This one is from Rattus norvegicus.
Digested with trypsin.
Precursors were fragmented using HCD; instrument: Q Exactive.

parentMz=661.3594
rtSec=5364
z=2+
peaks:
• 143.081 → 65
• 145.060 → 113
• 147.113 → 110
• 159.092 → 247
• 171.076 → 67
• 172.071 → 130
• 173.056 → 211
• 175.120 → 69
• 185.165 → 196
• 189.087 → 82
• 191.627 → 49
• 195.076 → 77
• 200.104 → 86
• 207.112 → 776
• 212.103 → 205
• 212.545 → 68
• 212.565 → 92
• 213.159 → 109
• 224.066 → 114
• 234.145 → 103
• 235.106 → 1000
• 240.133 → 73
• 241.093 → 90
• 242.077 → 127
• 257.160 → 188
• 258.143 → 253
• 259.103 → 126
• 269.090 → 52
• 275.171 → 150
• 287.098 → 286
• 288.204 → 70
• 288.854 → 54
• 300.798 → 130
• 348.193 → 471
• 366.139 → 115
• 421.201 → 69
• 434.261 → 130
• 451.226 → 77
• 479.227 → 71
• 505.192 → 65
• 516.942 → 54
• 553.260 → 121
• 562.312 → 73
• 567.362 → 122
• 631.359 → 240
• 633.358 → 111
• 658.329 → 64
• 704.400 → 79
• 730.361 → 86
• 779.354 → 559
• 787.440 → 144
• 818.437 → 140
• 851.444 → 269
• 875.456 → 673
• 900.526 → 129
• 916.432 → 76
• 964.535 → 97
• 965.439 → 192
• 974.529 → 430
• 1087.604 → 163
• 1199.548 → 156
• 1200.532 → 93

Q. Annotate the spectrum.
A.
143.081  internal AA
147.113  y(1)
172.071  internal GN
185.165  internal LV-CO
200.104  internal AQ
207.112  a(2)
213.159  internal LV
234.145  y(2)
235.106  b(2)
348.193  b(3)
434.261  y(4)
562.312  y(5)
633.358  y(6)
704.400  y(7)
818.437  y(8)
875.456  y(9)
974.529  y(10)
1087.604  y(11)

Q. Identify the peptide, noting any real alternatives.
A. SFLVGNAAQSLSK 99%

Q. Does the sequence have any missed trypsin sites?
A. Zero.

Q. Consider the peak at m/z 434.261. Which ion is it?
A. The peak at m/z 434.261 comes from y(4), that is, the last 4 residues (SLSK), charge 1+.

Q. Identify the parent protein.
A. Peroxisomal acyl-coenzyme A oxidase 1 (Acox1, P07872), residues 283 to 295.

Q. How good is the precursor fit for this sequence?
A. Computed m/z 661.3592, giving +0.4 ppm error.